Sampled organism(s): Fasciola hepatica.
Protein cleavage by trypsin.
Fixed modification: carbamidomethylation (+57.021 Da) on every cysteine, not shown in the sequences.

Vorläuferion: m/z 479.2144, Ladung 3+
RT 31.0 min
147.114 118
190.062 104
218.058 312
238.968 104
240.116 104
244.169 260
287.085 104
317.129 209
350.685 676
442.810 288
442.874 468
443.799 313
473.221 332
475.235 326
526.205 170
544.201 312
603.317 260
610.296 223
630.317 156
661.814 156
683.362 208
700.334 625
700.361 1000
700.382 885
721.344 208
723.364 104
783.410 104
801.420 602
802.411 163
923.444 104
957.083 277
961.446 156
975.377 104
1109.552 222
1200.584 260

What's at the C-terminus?
K (lysine).

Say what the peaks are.
147.114 is y1, 190.062 is a2, 218.058 is b2, 317.129 is b3, 350.685 is y6²⁺, 473.221 is precursor-H2O³⁺, 603.317 is y5, 700.361 is y6, 783.410 is y7-H2O, 801.420 is y7, 961.446 is y8, 1200.584 is y11-H2O

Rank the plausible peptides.
GCVSACTPQDNVK
Confidence: 99%